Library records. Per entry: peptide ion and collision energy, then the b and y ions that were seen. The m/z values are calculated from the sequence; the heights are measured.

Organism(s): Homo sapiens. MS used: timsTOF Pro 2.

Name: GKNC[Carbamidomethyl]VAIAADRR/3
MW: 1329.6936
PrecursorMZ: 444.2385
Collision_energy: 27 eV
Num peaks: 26
259.146 2 y(4)++
280.136 1 b(5)++
294.664 8 y(5)++
300.167 8 b(3)
331.220 36 y(2)
351.206 12 y(6)++
386.725 39 y(7)++
436.259 38 y(8)++
443.234 5 b(9)++
446.247 5 y(3)
460.197 6 b(4)
516.274 65 y(9)++
517.284 22 y(4)
559.266 6 b(5)
573.296 100 y(10)++
578.798 5 b(11)++
588.321 22 y(5)
630.303 9 b(6)
637.343 5 y(11)++
701.405 9 y(6)
743.387 1 b(7)
772.442 10 y(7)
814.424 2 b(8)
871.511 3 y(8)
885.461 5 b(9)
1031.542 4 y(9)

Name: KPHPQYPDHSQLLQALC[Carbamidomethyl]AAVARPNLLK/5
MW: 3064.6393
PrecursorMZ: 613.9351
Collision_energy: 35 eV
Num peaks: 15
226.155 48 b(2)
363.214 9 b(3)
550.767 50 b(9)++
584.377 20 y(5)
594.283 60 b(10)++
606.848 37 y(11)++
658.313 32 b(11)++
663.390 28 y(12)++
714.855 70 b(12)++
740.478 10 y(6)
751.389 33 b(6)
811.515 10 y(7)
910.583 62 y(8)
981.620 100 y(9)
1212.688 20 y(11)

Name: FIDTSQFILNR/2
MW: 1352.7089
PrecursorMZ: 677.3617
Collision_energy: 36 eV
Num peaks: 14
261.160 19 b(2)
289.162 70 y(2)
376.187 58 b(3)
402.246 24 y(3)
477.234 67 b(4)
515.330 55 y(4)
564.266 68 b(5)
662.398 35 y(5)
692.325 58 b(6)
790.457 38 y(6)
877.489 41 y(7)
978.537 23 y(8)
1093.564 100 y(9)
1206.648 11 y(10)

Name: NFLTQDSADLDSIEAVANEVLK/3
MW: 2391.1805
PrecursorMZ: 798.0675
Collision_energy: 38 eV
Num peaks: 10
359.265 95 y(3)
375.203 65 b(3)
602.351 44 y(5)
604.309 17 b(5)
673.388 17 y(6)
719.336 52 b(6)
772.456 100 y(7)
843.493 87 y(8)
972.536 76 y(9)
1220.543 63 b(11)